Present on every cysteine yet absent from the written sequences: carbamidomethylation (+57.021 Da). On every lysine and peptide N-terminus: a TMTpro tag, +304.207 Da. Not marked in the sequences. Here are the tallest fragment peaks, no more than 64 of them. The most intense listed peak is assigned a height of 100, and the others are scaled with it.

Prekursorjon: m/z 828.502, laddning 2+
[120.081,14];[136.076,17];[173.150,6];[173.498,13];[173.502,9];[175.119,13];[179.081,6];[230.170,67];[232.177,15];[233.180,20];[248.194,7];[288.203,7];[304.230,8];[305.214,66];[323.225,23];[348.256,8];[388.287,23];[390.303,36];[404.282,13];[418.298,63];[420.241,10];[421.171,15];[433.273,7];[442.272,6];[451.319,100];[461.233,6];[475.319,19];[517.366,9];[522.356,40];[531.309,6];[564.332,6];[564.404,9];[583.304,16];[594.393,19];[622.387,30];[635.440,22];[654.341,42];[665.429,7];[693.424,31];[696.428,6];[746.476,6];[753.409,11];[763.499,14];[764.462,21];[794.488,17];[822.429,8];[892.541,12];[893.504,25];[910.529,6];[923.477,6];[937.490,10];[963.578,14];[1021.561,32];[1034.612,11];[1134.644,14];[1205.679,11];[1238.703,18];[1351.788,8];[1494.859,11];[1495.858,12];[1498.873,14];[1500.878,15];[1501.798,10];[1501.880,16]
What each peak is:
mz,ion
120.081,immonium F
305.214,cleaved tag
390.303,a1
418.298,b1
451.319,y1
475.319,b2
522.356,y2
594.393,a3
622.387,b3
635.440,y3
665.429,a4
693.424,b4
746.476,y4-NH3
763.499,y4
764.462,b5
892.541,y5
893.504,b6
963.578,y6
1021.561,b7
1034.612,y7
1134.644,b8
1205.679,b9
1238.703,y9
Proposed peptides:
1. IGFAAEQLAK (firm)
Elemental formula: C64[13C]14H128N14[15N]4O20 | Measured neutral mass: 1654.989 Da

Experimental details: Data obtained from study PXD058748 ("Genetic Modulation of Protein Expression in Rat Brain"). In terms of species, the sample is from Rattus norvegicus. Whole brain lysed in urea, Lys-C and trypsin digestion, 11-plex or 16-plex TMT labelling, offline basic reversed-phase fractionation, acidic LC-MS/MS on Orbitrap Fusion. Sample conditions: material: whole brain. The protein sample was treated with trypsin for digestion. The measurements used Orbitrap Fusion as the mass spectrometer and HCD for fragmentation.